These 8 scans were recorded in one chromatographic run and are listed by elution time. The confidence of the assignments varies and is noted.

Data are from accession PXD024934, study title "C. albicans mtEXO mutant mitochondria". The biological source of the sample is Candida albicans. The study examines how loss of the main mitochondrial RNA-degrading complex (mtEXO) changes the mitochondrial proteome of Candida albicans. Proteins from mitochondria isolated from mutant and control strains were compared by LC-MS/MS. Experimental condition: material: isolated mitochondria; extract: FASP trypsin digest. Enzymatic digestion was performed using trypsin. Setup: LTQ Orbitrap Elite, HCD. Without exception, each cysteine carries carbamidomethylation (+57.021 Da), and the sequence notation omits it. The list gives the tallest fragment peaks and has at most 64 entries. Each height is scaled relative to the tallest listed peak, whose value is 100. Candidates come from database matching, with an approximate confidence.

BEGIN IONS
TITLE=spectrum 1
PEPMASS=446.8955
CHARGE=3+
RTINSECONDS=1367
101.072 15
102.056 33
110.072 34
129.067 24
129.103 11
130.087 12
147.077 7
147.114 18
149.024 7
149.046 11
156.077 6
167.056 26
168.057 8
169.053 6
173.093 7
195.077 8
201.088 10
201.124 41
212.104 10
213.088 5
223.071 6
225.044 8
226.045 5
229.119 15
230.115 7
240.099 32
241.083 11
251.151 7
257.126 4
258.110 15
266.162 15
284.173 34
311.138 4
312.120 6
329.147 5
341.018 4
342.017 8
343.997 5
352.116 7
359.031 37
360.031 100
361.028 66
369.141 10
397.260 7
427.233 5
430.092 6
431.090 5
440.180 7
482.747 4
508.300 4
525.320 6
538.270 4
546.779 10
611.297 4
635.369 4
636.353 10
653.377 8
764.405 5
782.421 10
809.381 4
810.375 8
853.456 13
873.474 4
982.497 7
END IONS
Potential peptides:
1) VEQEAEQQIHK, probability 0.99
Marked peaks:
101.07	Q immonium
102.06	E immonium
110.07	H immonium
129.10	y1-H2O+
130.09	y1-NH3+
147.11	y1+
201.12	a2+
229.12	b2+
266.16	y2-H2O+
284.17	y2+
311.14	internal QEA-H2O
329.15	internal QEA
397.26	y3+
427.23	y7++
482.75	y8-H2O++
525.32	y4+
546.78	y9-H2O++
611.30	y10-H2O++
636.35	y5-NH3+
653.38	y5+
764.41	y6-H2O+
782.42	y6+
853.46	y7+
982.50	y8+

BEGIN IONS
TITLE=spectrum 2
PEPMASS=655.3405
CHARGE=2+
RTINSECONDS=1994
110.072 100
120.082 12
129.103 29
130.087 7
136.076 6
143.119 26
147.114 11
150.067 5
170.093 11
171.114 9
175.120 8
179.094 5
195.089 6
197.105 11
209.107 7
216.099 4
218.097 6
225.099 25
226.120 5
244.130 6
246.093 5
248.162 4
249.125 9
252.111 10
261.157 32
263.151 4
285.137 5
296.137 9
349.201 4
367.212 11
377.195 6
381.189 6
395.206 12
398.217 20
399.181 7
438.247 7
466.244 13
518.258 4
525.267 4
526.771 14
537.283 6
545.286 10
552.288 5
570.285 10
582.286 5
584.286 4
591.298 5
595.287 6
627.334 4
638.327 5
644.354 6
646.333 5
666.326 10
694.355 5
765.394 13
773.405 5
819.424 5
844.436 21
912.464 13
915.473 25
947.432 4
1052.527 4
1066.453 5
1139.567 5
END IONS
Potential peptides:
1) GISHAAEVFHNK, probability 0.99
Marked peaks:
110.07	H immonium
120.08	F immonium
129.10	y1-H2O+
130.09	y1-NH3+
143.12	a2+
147.11	y1+
171.11	b2+
197.11	internal SH-CO
225.10	internal SH
244.13	y2-NH3+
252.11	internal HN
261.16	y2+
285.14	internal FH
296.14	internal SHA
367.21	a4+
377.20	b4-H2O+
381.19	y3-NH3+
395.21	b4+
398.22	y3+
399.18	internal FHN
438.25	a5+
466.24	b5+
518.26	y9-NH3++
525.27	b10++
526.77	y9++
537.28	b6+
545.29	y4+
570.29	y10++
582.29	b11++
627.33	y5-NH3+
638.33	a7+
644.35	y5+
646.33	precursor-H2O++
666.33	b7+
765.39	b8+
773.41	y6+
844.44	y7+
912.46	b9+
915.47	y8+
1052.53	y9+
1139.57	y10+

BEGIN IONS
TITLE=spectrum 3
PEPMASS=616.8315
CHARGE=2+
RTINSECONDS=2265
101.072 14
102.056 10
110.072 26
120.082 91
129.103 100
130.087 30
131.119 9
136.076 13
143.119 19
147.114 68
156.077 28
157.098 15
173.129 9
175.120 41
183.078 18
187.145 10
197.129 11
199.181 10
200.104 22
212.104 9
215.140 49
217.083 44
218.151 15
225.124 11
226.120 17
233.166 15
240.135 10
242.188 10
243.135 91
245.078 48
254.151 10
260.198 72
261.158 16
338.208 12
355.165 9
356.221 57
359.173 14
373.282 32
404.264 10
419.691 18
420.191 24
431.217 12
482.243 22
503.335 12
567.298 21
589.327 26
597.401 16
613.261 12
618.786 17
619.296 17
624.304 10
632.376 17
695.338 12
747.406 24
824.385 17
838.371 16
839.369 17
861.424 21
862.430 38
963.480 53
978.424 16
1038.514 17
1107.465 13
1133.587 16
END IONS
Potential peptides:
1) VGLTDDEVTKR, probability 0.99
Marked peaks:
102.06	E immonium
129.10	a2+
157.10	b2+
175.12	y1+
242.19	a3+
404.26	y3+
482.24	y8++
503.34	y4+
567.30	y10++
632.38	y5+
747.41	y6+
862.43	y7+
963.48	y8+
1133.59	y10+

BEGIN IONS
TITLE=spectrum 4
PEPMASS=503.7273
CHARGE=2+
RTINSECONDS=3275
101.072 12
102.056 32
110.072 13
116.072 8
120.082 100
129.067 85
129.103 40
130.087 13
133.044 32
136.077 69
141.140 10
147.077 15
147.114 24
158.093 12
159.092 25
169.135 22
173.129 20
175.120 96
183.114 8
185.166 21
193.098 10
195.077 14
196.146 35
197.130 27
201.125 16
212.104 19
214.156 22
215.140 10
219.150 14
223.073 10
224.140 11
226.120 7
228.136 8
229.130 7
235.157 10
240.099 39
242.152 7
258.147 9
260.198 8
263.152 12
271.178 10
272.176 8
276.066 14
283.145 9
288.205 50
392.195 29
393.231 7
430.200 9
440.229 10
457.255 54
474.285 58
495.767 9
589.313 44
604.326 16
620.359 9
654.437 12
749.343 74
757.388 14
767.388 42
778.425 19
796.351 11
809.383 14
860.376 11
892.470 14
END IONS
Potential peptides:
1) EQCDWLR, probability 0.99
Marked peaks:
101.07	Q immonium
102.06	a1+
133.04	C(cam) immonium
158.09	y1-NH3+
159.09	W immonium
175.12	y1+
240.10	b2-H2O+
271.18	y2-NH3+
288.21	y2+
430.20	y6-H2O++
457.26	y3-NH3+
474.29	y3+
589.31	y4+
749.34	y5+
860.38	y6-NH3+

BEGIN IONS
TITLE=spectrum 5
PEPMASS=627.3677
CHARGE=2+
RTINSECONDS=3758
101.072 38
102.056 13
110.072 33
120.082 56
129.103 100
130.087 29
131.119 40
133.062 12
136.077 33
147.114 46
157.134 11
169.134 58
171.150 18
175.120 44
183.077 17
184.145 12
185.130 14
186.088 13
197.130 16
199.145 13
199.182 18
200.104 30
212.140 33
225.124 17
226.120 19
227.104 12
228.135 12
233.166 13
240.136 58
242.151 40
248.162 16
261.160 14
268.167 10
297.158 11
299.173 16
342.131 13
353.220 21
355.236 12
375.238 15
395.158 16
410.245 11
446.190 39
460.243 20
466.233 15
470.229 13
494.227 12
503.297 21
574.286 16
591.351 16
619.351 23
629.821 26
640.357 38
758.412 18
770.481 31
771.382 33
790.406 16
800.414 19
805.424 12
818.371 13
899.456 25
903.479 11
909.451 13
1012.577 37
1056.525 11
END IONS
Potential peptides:
1) IQGANPQALITK, probability 0.90
Marked peaks:
101.07	Q immonium
129.10	y1-H2O+
130.09	y1-NH3+
147.11	y1+
225.12	b2-NH3+
242.15	b2+
248.16	y2+
299.17	b3+
770.48	y7+
1012.58	y10+

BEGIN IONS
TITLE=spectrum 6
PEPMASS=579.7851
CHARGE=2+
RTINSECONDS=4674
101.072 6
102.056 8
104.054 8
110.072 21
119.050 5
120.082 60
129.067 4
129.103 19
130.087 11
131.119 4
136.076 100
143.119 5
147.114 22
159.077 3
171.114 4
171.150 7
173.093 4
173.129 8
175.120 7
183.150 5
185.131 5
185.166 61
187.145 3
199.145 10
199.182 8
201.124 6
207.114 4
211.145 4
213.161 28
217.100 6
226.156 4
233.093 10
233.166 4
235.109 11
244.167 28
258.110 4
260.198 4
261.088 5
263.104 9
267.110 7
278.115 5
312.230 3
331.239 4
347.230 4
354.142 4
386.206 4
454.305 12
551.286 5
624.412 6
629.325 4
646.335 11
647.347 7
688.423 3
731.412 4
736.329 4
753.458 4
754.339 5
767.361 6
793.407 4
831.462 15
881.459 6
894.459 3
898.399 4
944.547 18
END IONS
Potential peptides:
1) YNSFNWTVK, probability 0.98
Marked peaks:
120.08	F immonium
129.10	y1-H2O+
130.09	y1-NH3+
136.08	Y immonium
147.11	y1+
261.09	b2-NH3+
278.12	b2+
347.23	y3+
881.46	y7+

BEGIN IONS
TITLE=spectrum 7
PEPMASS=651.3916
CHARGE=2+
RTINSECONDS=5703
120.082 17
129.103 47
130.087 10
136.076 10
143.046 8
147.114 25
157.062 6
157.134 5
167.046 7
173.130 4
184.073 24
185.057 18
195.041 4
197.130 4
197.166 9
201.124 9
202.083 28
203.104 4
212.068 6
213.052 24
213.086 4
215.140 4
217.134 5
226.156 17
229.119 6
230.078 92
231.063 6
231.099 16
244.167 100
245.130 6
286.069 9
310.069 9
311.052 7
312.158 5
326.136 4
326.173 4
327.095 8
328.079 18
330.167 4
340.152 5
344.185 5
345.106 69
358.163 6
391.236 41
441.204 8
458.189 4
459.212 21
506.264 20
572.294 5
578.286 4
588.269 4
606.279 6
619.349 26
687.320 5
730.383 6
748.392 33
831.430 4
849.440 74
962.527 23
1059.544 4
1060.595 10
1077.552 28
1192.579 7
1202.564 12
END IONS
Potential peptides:
1) KISTELEQLLK, probability 0.60
Marked peaks:
129.10	y1-H2O+
130.09	y1-NH3+
147.11	y1+
1060.60	y9+

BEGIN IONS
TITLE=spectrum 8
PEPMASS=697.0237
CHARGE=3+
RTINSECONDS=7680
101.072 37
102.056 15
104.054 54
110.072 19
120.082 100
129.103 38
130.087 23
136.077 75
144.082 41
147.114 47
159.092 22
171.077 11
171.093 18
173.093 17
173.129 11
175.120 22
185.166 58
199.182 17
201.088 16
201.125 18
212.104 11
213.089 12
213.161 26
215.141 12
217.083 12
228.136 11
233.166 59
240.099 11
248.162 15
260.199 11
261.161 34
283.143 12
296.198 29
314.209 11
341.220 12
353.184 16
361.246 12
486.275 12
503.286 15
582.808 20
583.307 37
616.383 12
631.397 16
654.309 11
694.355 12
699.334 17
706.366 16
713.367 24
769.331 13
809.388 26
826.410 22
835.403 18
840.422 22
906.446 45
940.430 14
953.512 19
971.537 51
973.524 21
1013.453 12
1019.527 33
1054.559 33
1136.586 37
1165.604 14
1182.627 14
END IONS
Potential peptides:
1) QQLIDNNMLIAESEELTK, probability 0.90
Marked peaks:
101.07	a1+
102.06	E immonium
104.05	M immonium
129.10	y1-H2O+
130.09	y1-NH3+
147.11	y1+
240.10	b2-NH3+
248.16	y2+
353.18	b3-NH3+
361.25	y3+
694.36	b6-H2O+
706.37	y6+
809.39	b7-NH3+
826.41	b7+
835.40	y7+
906.45	y8+
940.43	b8-NH3+
1019.53	y9+
1165.60	b10-H2O+